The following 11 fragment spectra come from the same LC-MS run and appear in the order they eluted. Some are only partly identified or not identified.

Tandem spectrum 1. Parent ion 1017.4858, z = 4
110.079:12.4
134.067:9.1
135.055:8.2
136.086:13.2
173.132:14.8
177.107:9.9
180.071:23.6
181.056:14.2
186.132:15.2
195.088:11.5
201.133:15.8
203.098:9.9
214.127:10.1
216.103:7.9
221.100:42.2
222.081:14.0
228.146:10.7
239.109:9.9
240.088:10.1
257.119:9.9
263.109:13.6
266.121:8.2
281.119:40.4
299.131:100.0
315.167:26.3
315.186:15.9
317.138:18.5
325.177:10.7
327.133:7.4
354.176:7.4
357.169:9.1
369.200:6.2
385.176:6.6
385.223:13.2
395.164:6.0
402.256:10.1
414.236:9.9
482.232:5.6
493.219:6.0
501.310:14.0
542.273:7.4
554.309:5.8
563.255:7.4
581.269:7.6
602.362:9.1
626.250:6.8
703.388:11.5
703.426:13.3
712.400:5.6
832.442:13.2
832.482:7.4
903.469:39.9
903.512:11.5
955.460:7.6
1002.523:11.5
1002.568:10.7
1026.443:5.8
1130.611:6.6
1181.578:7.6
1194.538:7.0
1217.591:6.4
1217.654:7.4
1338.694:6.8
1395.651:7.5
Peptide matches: no peptide assigned

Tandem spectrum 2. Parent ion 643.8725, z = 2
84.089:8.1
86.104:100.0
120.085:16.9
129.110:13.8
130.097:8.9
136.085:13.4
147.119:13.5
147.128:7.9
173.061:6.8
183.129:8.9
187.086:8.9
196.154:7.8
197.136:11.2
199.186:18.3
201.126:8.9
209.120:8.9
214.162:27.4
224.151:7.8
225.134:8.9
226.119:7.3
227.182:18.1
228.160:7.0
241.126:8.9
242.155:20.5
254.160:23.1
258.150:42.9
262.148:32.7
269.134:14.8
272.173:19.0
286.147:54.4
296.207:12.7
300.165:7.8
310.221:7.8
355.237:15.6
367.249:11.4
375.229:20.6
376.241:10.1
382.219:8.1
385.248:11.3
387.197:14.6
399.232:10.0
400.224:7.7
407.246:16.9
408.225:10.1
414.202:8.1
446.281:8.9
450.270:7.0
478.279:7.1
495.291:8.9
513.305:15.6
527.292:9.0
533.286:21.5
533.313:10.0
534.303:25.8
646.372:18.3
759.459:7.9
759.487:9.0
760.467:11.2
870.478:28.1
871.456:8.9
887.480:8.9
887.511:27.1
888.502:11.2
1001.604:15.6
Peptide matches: unassigned

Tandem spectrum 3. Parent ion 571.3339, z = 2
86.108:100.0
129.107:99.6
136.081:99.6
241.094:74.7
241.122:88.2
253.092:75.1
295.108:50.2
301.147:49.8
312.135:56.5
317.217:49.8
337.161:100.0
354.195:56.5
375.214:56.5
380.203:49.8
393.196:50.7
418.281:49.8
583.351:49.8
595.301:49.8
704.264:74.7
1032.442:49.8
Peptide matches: no confident match

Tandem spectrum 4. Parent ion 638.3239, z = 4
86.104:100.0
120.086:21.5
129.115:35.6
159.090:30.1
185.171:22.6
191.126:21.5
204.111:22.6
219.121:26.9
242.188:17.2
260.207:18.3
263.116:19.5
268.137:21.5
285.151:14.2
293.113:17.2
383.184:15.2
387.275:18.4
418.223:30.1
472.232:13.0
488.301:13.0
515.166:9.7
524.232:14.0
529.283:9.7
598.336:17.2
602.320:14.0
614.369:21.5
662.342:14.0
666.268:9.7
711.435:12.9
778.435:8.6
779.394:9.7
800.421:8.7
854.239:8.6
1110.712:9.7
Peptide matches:
  KHVGIENYTLLDTAC(cam)GNKEFLK | tentative, 60%
Ion assignments:
- y7++, 418.223
- y2, 260.207
- y2-H2O, 242.188
- b7, 778.435

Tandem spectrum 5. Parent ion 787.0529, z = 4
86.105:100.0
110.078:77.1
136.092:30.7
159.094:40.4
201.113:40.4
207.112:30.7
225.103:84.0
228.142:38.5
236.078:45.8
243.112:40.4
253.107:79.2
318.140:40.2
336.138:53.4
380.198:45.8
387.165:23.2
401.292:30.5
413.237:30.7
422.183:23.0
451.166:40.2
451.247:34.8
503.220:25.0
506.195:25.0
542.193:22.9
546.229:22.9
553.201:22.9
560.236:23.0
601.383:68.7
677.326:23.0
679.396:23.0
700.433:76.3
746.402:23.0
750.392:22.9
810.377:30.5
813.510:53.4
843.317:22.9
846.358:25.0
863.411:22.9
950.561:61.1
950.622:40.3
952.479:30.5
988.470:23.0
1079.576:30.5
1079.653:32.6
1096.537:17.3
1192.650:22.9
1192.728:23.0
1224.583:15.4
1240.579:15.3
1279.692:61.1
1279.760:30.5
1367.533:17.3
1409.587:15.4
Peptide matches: unassigned

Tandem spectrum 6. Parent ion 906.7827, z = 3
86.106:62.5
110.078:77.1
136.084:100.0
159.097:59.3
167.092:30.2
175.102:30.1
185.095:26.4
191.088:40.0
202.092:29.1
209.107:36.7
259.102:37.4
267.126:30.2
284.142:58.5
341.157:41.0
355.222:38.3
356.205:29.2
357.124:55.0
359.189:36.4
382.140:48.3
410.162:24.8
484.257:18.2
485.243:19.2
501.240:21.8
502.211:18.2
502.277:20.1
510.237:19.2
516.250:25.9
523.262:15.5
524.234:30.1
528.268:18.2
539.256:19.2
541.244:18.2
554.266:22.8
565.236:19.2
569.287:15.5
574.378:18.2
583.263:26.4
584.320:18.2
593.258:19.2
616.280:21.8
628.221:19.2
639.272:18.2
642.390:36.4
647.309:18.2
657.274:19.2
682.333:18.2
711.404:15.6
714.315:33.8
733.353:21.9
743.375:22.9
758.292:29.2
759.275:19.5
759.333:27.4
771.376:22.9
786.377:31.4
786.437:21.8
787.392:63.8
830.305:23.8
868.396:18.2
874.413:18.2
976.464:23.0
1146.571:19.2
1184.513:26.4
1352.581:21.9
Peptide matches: no confident match

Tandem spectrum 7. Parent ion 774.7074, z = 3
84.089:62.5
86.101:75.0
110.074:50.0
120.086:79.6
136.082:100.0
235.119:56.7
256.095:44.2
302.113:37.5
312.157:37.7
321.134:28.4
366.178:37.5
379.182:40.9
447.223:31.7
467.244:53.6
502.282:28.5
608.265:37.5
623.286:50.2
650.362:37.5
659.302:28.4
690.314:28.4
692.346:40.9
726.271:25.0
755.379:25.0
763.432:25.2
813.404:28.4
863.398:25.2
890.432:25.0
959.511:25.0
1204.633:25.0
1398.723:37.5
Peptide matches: unassigned

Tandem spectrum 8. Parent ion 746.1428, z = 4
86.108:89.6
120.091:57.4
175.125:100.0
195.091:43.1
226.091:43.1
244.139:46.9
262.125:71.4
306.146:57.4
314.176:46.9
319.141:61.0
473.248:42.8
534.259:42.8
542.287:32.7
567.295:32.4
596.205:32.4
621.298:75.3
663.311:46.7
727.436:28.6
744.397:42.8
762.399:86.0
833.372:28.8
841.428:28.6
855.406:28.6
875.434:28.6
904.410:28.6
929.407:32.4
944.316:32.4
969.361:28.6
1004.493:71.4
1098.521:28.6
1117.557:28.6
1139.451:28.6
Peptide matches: no confident match

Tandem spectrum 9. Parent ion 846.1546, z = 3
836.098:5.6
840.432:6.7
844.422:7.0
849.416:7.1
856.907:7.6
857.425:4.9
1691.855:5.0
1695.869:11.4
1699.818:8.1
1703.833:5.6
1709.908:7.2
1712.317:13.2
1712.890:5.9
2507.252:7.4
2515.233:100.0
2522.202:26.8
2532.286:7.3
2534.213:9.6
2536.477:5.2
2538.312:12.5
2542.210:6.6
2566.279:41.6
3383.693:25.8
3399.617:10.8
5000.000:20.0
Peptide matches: no confident match

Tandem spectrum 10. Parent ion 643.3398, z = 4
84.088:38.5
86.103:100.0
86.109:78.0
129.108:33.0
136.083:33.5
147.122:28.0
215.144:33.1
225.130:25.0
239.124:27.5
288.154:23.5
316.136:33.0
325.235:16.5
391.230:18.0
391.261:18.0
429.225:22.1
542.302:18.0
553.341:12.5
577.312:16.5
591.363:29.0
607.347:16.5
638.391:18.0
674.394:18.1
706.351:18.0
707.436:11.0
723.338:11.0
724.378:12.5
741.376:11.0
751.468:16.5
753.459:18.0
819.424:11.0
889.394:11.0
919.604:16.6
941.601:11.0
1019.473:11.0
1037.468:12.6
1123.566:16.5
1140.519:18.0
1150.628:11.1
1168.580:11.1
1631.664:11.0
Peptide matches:
  LQVEHTISEMVSGLNLIEWMIK | tentative, 60%
Ion assignments:
- b2-NH3, 225.130
- y3, 391.230
- y5, 706.351
- y4, 577.312
- b10, 1168.580
- y6, 819.424
- b9-H2O, 1019.473

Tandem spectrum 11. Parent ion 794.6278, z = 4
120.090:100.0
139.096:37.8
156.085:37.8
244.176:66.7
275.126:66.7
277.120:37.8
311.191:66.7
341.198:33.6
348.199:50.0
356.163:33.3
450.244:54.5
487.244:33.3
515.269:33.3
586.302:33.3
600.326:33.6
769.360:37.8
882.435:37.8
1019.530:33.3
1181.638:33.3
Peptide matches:
  FELPLMEVGDC(cam)FMDSSNAIFSNIAKDPK | tentative, 60%
Ion assignments:
- b2, 277.120
- b5, 600.326
- b4, 487.244
- y9, 1019.530

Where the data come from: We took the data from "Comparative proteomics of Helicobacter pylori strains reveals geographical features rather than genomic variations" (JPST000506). Experimental condition: organism: Helicobacter pylori. Enzyme: trypsin.